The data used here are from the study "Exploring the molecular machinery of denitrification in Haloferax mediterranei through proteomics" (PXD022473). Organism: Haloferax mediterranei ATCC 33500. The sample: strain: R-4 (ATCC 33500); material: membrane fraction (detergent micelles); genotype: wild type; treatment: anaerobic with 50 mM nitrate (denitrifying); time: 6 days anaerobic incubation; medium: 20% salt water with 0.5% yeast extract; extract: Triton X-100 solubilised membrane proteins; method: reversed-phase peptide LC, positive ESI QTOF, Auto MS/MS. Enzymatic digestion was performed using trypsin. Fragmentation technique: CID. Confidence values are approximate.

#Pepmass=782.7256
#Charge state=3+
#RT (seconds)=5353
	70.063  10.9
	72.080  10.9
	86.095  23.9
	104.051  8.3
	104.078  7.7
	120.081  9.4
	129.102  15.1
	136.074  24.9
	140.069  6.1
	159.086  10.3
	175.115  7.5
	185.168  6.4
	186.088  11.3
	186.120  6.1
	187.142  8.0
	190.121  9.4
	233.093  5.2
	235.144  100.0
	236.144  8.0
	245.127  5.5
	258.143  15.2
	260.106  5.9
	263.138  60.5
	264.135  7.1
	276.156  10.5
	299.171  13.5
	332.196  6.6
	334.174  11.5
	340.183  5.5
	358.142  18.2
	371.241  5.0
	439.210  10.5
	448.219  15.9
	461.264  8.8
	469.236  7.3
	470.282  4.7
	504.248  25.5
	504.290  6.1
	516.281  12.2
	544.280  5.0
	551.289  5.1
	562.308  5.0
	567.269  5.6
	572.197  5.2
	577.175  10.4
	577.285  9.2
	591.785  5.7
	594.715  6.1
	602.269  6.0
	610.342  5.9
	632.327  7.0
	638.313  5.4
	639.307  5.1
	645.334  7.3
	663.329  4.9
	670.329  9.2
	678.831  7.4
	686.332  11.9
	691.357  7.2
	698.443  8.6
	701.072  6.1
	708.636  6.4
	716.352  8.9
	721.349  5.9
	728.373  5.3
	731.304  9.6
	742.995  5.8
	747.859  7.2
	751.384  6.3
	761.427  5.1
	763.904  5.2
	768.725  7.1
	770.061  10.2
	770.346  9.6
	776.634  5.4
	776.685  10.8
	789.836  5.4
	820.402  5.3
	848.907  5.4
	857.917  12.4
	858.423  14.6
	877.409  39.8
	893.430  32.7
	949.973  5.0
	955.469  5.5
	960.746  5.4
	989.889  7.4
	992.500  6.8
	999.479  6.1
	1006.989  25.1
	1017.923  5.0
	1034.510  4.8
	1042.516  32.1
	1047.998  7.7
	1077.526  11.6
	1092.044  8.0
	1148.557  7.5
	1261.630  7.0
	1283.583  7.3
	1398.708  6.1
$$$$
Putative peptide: YVANIAGMQHIASIPEFPMEK
How sure: 99%
Alternatives: -
Mods: none; Chemical formula: C106H164N26O30S2; Precursor error: +0.1 ppm; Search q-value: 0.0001
Assignments:
276.156: y2
504.248: y4
877.409: y7
439.210: y7^2+
1077.526: y9
1148.557: y10
1261.630: y11
1398.708: y12
857.917: y15^2+
893.430: y16^2+
949.973: y17^2+
1006.989: y18^2+
1042.516: y19^2+
1092.044: y20^2+
728.373: y20^3+
263.138: b2
334.174: b3
448.219: b4
820.402: b8
678.831: b13^2+
129.102: y1-H2O
258.143: y2-H2O
691.357: y12-NH3^2+
848.907: y15-H2O^2+
245.127: b2-H2O
544.280: b5-NH3
670.329: b13-NH3^2+
235.144: a2
186.088: int(AN)
260.106: int(MQ)
299.171: int(ANI)
340.183: int(IPE)
358.142: int(PME)
731.304: int(PEFPME)
70.063: imm(P)
72.080: imm(V)
86.095: imm(L/I)
104.051: imm(M)
120.081: imm(F)
136.074: imm(Y)
858.423: y15^2+ iso1